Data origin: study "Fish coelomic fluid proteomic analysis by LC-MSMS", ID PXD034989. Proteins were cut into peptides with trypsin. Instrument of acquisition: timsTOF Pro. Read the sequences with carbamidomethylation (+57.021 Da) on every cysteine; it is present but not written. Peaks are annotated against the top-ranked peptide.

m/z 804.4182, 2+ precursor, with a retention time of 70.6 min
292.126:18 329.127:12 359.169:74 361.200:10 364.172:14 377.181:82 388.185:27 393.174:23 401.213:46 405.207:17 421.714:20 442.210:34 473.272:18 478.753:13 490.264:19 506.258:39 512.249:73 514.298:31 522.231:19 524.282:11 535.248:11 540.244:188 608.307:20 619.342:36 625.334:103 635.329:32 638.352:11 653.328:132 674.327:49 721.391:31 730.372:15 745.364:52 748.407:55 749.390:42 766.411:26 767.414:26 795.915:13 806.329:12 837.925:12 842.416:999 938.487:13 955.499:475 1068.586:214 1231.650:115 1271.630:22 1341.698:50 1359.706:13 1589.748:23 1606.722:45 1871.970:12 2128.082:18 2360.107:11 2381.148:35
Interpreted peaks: internal-PAC 329.127, b3-H2O+ 359.169, b3+ 377.181, internal-TQY 393.174, y3+ 401.213, y7++ 421.714, internal-LPAC 442.210, internal-TQYI 506.258, a4+ 512.249, y4+ 514.298, b4-H2O+ 522.231, b4+ 540.244, a5+ 625.334, b5+ 653.328, y5+ 674.327, y6+ 745.364, b6-H2O+ 748.407, b6-NH3+ 749.390, b6+ 766.411, y7+ 842.416, y8+ 955.499, y9+ 1068.586, y10+ 1231.650, y11-H2O+ 1341.698, y11+ 1359.706
Assignment: FTQYILPACLPER 99%
Mods: only the fixed ones
Chemical formula: C74H114N18O20S
Monoisotopic mass: 1606.8177 Da
Precursor error: +2.5 ppm
Explained intensity: 84%
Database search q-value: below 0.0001